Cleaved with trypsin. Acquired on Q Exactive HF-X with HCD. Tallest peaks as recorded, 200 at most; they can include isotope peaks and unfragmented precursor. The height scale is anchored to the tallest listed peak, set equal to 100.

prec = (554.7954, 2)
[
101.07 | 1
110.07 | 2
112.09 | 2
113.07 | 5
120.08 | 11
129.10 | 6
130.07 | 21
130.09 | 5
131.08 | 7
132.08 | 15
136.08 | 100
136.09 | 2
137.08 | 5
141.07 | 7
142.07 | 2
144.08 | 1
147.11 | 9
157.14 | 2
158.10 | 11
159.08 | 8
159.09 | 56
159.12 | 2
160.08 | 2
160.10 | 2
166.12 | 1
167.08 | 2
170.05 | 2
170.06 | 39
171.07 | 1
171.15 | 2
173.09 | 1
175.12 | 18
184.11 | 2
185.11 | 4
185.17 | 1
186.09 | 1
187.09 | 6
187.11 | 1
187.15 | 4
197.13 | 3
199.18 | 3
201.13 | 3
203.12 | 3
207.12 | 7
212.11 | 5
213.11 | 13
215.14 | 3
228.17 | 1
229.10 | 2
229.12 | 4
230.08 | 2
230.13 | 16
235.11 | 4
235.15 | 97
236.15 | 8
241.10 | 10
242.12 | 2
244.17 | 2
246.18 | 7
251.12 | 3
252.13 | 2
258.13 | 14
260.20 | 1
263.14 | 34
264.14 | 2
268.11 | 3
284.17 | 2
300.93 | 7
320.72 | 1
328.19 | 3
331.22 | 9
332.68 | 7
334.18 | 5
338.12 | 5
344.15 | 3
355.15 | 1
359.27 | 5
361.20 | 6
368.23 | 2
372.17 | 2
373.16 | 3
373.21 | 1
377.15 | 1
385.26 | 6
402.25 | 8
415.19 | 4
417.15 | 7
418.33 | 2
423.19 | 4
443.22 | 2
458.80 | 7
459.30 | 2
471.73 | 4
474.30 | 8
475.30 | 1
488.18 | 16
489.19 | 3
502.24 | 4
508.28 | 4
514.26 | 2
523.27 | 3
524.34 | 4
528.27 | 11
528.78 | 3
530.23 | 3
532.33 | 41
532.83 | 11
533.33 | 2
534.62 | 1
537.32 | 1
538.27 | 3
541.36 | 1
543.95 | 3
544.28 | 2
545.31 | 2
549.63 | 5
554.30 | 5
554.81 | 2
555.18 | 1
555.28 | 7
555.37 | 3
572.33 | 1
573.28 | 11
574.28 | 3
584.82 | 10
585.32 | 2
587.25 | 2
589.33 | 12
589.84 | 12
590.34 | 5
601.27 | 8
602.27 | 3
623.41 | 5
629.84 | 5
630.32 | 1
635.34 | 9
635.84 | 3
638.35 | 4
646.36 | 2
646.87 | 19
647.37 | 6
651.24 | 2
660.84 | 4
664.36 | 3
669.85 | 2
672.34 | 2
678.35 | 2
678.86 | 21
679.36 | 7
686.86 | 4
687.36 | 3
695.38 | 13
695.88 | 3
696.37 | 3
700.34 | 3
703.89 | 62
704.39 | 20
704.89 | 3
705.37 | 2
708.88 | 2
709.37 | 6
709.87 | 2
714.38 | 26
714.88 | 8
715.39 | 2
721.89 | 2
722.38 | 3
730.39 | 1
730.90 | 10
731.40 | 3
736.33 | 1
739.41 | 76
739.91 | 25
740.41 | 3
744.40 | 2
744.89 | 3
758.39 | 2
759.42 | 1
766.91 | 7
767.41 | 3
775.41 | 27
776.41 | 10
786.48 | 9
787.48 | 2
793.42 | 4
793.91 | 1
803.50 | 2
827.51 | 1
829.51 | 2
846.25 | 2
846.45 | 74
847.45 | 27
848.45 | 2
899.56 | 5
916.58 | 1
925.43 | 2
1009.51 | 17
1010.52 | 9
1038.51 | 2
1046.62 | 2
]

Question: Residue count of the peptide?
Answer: Residues: 9.

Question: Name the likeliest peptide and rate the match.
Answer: VYAWDDIVK
How sure: confident

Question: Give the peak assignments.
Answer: 136.08 -> imm Y; 235.15 -> a2; 846.45 -> y7; 159.09 -> imm W; 263.14 -> b2; 775.41 -> y6; 847.45 -> y7 M+1; 1009.51 -> y8; 488.18 -> internal AWDD; 589.33 -> y5; 776.41 -> y6 M+1; 147.11 -> y1; 1010.52 -> y8 M+1; 236.15 -> a2 M+1; 474.30 -> y4; 246.18 -> y2; 417.15 -> internal WDD; 129.10 -> y1-H2O; 334.18 -> b3; 359.27 -> y3; 130.09 -> y1-NH3; 137.08 -> imm Y M+1; 489.19 -> internal AWDD M+1; 373.16 -> internal AWD; 344.15 -> internal DDI; 530.23 -> internal WDDI; 328.19 -> internal DIV; 160.10 -> imm W M+1; 264.14 -> b2 M+1; 443.22 -> internal DDIV; 848.45 -> y7 M+2; 228.17 -> y2-H2O; 475.30 -> y4 M+1
Apparently also in the isolation window: WANNDFLYVRPIR/3 at m/z 555.30, with 175.12 -> y1; 258.13 -> b2; 372.17 -> b3; 385.26 -> y3; 541.36 -> y4; 803.50 -> y6; 916.58 -> y7